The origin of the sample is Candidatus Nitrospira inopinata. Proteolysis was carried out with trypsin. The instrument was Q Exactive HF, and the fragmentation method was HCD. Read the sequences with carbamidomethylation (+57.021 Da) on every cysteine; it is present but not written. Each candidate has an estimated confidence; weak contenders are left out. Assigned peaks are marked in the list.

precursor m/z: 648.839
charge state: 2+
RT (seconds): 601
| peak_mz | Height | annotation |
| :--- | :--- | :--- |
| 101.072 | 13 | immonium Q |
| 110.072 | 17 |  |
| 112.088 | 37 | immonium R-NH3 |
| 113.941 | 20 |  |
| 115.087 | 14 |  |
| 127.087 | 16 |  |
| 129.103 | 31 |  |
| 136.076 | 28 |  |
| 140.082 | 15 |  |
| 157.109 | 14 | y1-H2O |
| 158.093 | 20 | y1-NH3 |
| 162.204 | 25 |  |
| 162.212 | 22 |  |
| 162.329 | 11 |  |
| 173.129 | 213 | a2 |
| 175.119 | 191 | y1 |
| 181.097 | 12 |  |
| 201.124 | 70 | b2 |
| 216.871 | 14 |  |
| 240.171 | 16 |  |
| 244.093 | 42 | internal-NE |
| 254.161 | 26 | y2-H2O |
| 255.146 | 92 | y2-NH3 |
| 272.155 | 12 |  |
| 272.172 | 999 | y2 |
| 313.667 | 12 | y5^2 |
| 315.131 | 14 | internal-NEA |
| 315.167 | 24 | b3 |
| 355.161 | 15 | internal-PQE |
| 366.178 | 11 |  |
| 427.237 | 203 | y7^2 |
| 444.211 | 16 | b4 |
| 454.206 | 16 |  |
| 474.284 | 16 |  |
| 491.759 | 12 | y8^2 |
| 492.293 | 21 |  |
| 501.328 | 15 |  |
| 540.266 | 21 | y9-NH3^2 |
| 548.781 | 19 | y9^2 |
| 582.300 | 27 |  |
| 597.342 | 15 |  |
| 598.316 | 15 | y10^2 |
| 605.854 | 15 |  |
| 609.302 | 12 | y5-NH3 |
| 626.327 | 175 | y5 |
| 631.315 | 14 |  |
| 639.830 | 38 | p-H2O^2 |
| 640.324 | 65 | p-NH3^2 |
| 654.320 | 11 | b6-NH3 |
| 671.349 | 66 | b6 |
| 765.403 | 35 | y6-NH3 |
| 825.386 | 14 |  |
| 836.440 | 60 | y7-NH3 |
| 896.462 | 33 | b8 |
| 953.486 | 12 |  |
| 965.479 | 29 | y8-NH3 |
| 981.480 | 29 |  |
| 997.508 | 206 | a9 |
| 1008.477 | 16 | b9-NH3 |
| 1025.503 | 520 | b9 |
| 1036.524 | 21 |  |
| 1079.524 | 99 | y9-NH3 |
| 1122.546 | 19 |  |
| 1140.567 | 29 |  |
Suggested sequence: TVNEARPQEPR (99%)
Modifications: none
Chemical formula: C53H89N19O19
Calculated monoisotopic mass: 1295.6582 Da
Matched intensity: 87%
Bond coverage: 8 of 10
Order not fixed by the main ion series: A5-R6, P7-Q8